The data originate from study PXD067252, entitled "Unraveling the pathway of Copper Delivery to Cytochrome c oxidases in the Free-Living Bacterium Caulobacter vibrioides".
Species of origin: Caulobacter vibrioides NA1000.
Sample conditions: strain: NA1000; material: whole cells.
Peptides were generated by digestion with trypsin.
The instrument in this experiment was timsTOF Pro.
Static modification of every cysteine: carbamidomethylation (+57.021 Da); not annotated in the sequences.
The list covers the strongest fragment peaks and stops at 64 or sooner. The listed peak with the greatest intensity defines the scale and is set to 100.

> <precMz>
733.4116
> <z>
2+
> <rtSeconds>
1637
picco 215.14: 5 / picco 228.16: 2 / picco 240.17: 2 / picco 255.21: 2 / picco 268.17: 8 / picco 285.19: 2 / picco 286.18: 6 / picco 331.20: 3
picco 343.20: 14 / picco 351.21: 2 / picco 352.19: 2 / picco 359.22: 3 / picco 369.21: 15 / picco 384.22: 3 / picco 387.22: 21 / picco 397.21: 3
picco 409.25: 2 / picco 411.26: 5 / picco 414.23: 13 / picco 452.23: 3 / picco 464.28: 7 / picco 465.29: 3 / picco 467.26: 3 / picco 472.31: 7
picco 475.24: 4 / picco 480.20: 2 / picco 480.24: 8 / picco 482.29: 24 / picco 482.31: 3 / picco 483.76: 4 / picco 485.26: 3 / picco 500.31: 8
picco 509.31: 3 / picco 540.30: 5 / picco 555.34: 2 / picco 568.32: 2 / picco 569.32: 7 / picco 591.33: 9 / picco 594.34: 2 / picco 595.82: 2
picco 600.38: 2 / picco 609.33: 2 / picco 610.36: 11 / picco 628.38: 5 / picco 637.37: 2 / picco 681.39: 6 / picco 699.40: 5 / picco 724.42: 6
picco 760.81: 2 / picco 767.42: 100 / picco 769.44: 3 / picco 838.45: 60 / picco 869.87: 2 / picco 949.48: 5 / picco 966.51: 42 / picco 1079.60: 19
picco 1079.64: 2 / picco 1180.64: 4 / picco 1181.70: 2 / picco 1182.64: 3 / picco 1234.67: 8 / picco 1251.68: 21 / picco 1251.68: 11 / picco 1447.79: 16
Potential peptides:
* TIATLQAPTSGHIR	99%
PTMs: none | Molecular formula: C63H108N20O20 | Monoisotopic mass: 1464.8049 Da | Precursor mass error: +2.6 ppm | Protein: ABC transporter ATP-binding protein (CCNA_03681, A0A0H3CDR3) | Position in protein: 46-59 | Organism: Caulobacter vibrioides
Fragment matches: 482.29 = y4+, 569.32 = y5+, 767.42 = y7+, 384.22 = y7++, 838.45 = y8+, 966.51 = y9+, 483.76 = y9++, 1079.60 = y10+, 540.30 = y10++, 1180.64 = y11+, 1251.68 = y12+, 215.14 = b2+, 286.18 = b3+, 387.22 = b4+, 500.31 = b5+, 628.38 = b6+, 699.40 = b7+, 949.48 = y9-NH3+, 475.24 = y9-NH3++, 1234.67 = y12-NH3+, 268.17 = b3-H2O+, 369.21 = b4-H2O+, 610.36 = b6-H2O+, 681.39 = b7-H2O+, 472.31 = a5+, 343.20 = int TLQ, 414.23 = int ATLQ